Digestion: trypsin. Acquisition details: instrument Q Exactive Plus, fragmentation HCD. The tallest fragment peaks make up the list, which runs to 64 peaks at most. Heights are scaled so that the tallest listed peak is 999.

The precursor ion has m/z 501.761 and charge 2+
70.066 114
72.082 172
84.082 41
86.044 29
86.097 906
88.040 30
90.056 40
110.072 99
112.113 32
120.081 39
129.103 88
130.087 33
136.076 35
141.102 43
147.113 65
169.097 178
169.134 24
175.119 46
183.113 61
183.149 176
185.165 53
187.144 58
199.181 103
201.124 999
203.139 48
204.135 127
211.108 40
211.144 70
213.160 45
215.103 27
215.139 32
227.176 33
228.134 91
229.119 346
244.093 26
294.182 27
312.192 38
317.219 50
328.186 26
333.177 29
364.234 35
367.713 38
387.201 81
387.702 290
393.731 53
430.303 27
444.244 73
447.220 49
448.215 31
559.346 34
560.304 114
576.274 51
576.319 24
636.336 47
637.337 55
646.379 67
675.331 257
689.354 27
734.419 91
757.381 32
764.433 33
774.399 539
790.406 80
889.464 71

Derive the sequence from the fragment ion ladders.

Neutral mass 1001.507 Da (precursor m/z 501.761, 2+).

Reading the y ions from the C-terminus, with water plus a proton (19.018) as the start:
y1 147.113: +128.095 = K
y2 204.135: +57.022 = G
y3 333.177: +129.042 = E
y4 447.220: +114.043 = N
y5 560.304: +113.084 = L/I
y6 675.331: +115.027 = D
y7 774.399: +99.068 = V
Intact peptide (MH+) less the final y ion: 228.12 = maybe D + L/I, or E + V; order not shown

b series, reading in from the N-terminus, initial value a proton (1.007):
b2 229.119: +228.112 = maybe D + L/I, or E + V, or M + P; order not shown
b3 328.186: +99.067 = V

Together the steps give (228.112 Da)VDLNEGK, with each open stretch written as its mass. Leu and Ile weigh the same, so both are written L.

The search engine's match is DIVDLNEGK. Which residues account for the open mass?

228.112 = DI (calculated 228.111)
Peptide mass: 1001.503 Da (calculated).

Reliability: 0.99
Ion assignments: 72.082 imm V | 84.082 imm K-17 | 86.097 imm L/I | 88.040 a1 | 129.103 y1-18 | 130.087 y1-17 | 147.113 y1 | 185.165 internal IV-28 | 201.124 a2 | 204.135 y2 | 211.108 b2-18 | 213.160 internal IV | 215.103 internal VD | 229.119 b2 | 244.093 internal NE | 328.186 b3 | 333.177 y3 | 387.702 y7(2+) | 444.244 y8(2+) | 447.220 y4 | 560.304 y5 | 675.331 y6 | 774.399 y7
Apparently also in the isolation window: LNESEILGK (2+), giving 228.134 b2 | 317.219 y3 | 430.303 y4 | 559.346 y5 | 646.379 y6 | 889.464 y8